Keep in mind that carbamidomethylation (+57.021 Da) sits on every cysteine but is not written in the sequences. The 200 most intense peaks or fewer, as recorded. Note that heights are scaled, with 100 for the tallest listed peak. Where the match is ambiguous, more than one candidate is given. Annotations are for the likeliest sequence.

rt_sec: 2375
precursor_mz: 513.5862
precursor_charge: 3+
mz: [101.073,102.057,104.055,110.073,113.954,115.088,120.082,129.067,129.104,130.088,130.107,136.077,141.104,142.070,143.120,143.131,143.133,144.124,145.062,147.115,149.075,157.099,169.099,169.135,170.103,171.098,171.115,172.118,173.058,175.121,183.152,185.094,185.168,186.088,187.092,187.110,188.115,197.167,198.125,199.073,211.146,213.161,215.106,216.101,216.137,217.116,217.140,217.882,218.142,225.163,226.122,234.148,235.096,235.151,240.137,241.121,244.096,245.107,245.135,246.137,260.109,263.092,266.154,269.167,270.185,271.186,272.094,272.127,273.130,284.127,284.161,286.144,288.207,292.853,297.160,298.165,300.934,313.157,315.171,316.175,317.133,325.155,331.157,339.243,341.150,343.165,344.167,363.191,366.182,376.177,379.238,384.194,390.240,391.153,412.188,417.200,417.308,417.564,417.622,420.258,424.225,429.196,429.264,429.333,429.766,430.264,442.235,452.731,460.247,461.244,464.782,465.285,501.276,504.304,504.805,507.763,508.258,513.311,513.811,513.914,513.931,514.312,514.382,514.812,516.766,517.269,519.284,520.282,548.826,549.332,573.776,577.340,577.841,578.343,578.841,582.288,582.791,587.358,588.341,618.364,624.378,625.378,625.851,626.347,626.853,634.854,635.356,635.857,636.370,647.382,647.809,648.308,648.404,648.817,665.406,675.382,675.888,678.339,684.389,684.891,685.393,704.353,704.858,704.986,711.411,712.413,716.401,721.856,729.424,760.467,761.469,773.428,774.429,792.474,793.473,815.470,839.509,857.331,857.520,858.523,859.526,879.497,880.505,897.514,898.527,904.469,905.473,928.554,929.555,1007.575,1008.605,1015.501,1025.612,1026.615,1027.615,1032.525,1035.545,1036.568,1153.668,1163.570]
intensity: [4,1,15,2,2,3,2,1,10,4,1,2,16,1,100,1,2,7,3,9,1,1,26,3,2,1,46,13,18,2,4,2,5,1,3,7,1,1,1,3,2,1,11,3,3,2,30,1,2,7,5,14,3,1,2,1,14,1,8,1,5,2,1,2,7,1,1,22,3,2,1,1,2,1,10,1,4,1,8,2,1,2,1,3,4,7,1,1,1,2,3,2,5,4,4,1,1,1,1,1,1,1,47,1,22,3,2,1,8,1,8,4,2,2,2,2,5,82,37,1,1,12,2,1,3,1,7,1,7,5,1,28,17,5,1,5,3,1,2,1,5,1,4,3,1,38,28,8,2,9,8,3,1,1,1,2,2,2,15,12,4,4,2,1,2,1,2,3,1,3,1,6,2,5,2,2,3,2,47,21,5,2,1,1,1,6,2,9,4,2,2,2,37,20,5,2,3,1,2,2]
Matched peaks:
147.115 → y(1) +K
363.191 → y(3) +SE
460.247 → y(4) +P
588.341 → y(5) +K
716.401 → y(6) +Q
773.428 → y(7) +G
904.469 → y(8) +M
452.731 → y(8)²⁺
1032.525 → y(9) +Q
516.766 → y(9)²⁺
1163.570 → y(10) +M
582.288 → y(10)²⁺
647.809 → y(11)²⁺ +M
704.353 → y(12)²⁺ +L
245.135 → b(2) +ML
376.177 → b(3) +M
129.104 → y(1)-H2O
130.088 → y(1)-NH3
442.235 → y(4)-H2O
1015.501 → y(9)-NH3
507.763 → y(9)-H2O²⁺
508.258 → y(9)-NH3²⁺
573.776 → y(10)-NH3²⁺
217.140 → a(2)
101.073 → Q immonium
102.057 → E immonium
104.055 → M immonium
130.107 → y(1)-H2O isotope
218.142 → a(2) isotope
246.137 → b(2) isotope
517.269 → y(9)²⁺ isotope
582.791 → y(10)²⁺ isotope
648.308 → y(11)²⁺ isotope
704.858 → y(12)²⁺ isotope
774.429 → y(7) isotope
905.473 → y(8) isotope
Interpretation: MLMMQMGQKPSEK
Chance of being right: 80%
Close rivals: MLMMQMGQKPESK, 10%
Two adjacent residues could be the other way round.
Probably co-isolated: GLVDGAPAPIKEGVSK, 3+, precursor 513.30. Ions: b(2) 171.115, y(2) 234.148, b(3) 270.185, y(4) 390.240, y(5) 519.284, y(6) 647.382, y(7) 760.467, y(8) 857.520, y(9) 928.554, y(10) 1025.612, y(12) 1153.668

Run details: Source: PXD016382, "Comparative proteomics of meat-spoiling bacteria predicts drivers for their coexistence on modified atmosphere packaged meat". Conditions of this sample: material: bacterial cells; medium: meat simulation medium; time: exponential growth phase. Digestion enzyme: trypsin. MS instrument: Q Exactive HF-X | fragmentation: HCD.